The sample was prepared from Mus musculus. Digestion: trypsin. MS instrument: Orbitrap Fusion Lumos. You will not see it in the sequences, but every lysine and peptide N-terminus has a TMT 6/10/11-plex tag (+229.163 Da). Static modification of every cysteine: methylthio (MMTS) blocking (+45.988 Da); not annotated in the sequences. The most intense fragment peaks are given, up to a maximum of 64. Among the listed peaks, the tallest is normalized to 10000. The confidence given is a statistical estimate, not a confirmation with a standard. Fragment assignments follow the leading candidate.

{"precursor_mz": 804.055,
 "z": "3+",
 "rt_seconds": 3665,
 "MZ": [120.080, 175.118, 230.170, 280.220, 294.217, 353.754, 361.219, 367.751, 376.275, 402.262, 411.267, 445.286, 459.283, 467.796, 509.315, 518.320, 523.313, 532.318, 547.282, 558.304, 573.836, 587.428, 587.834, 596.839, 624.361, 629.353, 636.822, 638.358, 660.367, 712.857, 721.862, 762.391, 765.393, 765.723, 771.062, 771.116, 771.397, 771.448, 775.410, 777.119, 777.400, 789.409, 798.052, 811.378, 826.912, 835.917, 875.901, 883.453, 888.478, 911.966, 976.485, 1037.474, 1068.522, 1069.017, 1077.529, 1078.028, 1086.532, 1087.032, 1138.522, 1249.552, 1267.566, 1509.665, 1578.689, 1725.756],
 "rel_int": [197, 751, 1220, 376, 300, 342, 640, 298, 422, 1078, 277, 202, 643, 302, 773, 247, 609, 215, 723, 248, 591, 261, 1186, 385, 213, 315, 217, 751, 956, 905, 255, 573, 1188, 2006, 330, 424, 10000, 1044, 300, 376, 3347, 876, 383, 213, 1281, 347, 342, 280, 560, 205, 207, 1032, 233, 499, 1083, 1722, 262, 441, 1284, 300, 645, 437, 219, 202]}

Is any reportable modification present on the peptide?
Yes, it carries phosphorylation on S3.

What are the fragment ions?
{"175.118": "y1 +R", "361.219": "y3 +SV", "547.282": "y5 +GE", "660.367": "y6 +I", "789.409": "y7 +E", "888.478": "y8 +V", "1037.474": "y9 +C", "1138.522": "y10 +T", "1267.566": "y11 +E", "1509.665": "y13 +NQ", "587.428": "b1 +K", "294.217": "b1^2+", "367.751": "b2^2+ +F", "636.822": "b6^2+", "811.378": "b9^2+ +TCV", "875.901": "b10^2+ +E", "1249.552": "y11-H2O", "1578.689": "y14-H3PO4", "1725.756": "y15-H3PO4", "402.262": "b3-H3PO4^2+", "459.283": "b4-H3PO4^2+", "523.313": "b5-H3PO4^2+", "587.834": "b6-H3PO4^2+", "638.358": "b7-H3PO4^2+", "712.857": "b8-H3PO4^2+", "762.391": "b9-H3PO4^2+", "826.912": "b10-H3PO4^2+", "883.453": "b11-H3PO4^2+", "911.966": "b12-H3PO4^2+", "976.485": "b13-H3PO4^2+", "771.397": "precursor-H3PO4^3+", "798.052": "precursor-H2O^3+", "120.080": "immonium F", "230.170": "whole tag"}

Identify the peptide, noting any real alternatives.
KFS(+79.97)NQETCVEIGESVR
Assignment confidence: 0.99

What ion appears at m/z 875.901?
m/z 875.901 is identified as b10^2+, representing the first 10 residues (KFSNQETCVE), charge 2+.

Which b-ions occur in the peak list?
b1, b2, b6, b9 and b10.

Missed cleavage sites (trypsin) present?
1 (after K1).

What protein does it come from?
Ribose-phosphate pyrophosphokinase 1 (Prps1, Q9D7G0), residues 34 to 49 (other genes whose proteins hold it: 2).